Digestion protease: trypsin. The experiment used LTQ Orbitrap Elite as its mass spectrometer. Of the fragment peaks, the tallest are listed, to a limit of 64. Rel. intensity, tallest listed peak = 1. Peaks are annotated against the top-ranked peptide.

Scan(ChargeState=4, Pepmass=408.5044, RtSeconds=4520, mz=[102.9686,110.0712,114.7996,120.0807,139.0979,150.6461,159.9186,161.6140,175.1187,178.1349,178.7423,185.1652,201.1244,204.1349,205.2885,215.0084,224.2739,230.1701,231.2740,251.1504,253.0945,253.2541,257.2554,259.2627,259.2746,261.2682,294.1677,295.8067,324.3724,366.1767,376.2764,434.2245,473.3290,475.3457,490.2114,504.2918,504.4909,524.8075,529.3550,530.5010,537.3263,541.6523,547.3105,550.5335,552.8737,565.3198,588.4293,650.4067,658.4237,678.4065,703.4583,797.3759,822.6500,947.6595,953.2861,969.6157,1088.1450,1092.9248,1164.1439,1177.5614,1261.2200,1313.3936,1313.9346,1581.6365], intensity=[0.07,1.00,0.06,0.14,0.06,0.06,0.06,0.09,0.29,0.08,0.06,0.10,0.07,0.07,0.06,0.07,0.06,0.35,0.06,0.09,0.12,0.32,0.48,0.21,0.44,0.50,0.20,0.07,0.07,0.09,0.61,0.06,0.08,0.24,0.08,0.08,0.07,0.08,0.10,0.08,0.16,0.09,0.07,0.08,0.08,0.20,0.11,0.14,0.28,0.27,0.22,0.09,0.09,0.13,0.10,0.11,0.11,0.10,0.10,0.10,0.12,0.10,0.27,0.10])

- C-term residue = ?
  Lysine, i.e. K.

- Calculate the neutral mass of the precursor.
  1629.988 Da, from (m/z − 1.00728) × 4.

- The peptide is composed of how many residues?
  12 residues long.

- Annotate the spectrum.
  376.2764 [y1], 475.3457 [y2], 588.4293 [y3], 703.4583 [y4], 294.1677 [b2], 565.3198 [b5], 678.4065 [b6], 434.2245 [b4-H2O], 547.3105 [b5-H2O], 537.3263 [a5], 650.4067 [a6], 366.1767 [internal-LHD], 110.0712 [imm. H], 230.1701 [whole tag]

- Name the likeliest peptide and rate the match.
  * RHTGLLLHDLVK[TMT6plex], 0.99